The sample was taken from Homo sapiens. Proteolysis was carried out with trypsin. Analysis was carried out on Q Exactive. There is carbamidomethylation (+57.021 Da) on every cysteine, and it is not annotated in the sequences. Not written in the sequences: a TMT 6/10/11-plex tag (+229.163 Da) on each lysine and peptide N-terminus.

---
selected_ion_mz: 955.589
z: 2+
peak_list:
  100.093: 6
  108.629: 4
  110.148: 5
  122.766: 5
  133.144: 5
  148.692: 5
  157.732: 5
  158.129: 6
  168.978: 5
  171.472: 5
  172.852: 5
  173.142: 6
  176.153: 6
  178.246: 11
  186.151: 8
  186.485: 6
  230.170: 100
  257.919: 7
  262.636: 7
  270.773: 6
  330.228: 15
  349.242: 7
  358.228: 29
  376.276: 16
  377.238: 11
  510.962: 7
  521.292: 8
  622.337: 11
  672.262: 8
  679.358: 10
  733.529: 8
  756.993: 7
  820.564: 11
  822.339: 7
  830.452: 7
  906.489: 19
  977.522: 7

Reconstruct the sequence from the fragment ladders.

The precursor, m/z 955.589 with charge state 2+, has neutral mass 1909.163 Da.

The y ions, taken from the C-terminus, build up from water plus a proton (19.018):
y1 376.276: +357.258 = K(+229.16)
y2 733.529: +357.253 = K(+229.16)
y3 820.564: +87.035 = S
Step from the final y ion to the whole peptide (MH+): 1089.61 = an unread stretch

b series from the N-terminal end, starting value H+ (1.007):
b1 358.228: +357.221 = Q with the terminal +229.16
b2 521.292: +163.064 = Y
b3 622.337: +101.045 = T
b4 679.358: +57.021 = G
b6 906.489: +227.131 = a gap, perhaps A + R, or L/I + N, or Q + V
b7 977.522: +71.033 = A

From b 977.522, y 820.564 and the neutral mass: 113.09 = L/I

These singly charged ions give only part of the sequence: QYTG[227.131]ALSKK. L = Leu or Ile.

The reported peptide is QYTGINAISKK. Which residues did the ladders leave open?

IN weighs 227.127, for the gap of 227.131.
Total: 1909.161 Da calculated, 1909.163 Da from the precursor.

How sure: very high
Annotated peaks: 230.170 intact tag; 358.228 b(1); 376.276 y(1); 521.292 b(2); 622.337 b(3); 679.358 b(4); 733.529 y(2); 820.564 y(3); 906.489 b(6); 977.522 b(7)